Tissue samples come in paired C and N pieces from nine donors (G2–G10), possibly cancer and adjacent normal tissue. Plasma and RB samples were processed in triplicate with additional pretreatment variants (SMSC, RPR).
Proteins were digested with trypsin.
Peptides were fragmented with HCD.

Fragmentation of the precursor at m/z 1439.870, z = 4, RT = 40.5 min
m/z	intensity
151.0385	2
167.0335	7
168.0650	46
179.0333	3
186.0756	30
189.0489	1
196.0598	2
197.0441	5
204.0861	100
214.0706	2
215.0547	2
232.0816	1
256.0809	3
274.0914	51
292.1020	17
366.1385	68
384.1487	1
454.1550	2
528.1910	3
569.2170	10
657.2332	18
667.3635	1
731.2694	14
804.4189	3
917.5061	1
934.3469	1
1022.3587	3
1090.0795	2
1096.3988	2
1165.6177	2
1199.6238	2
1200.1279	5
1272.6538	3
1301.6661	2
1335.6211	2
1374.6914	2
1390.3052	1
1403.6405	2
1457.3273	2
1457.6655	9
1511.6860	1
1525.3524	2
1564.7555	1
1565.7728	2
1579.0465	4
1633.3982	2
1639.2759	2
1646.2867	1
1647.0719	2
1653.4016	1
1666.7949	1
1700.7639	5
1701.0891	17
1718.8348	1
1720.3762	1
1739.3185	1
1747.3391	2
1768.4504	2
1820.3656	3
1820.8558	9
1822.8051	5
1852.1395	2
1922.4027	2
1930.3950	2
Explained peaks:
y5+ 667.3635
y6+ 804.4189
y7+ 917.5061
y9+ 1165.6177
oxonium HexNAc-2H2O 168.0650
oxonium HexNAc-H2O 186.0756
oxonium HexNAc 204.0861
oxonium NeuAc-H2O 274.0914
oxonium NeuAc 292.1020
oxonium HexHexNAc 366.1385
oxonium Hex2HexNAc 528.1910
oxonium HexHexNAcNeuAc 657.2332
Y1++ 1199.6238
Y1+Fuc++ 1272.6538
Y1++ M+1 1200.1279
ID: LGSFEGLVNLTFIHLQHNR plus an N-glycan near 3559 Da; its composition is open, taking the precursor as the M+2 isotope peak (very likely, 90%)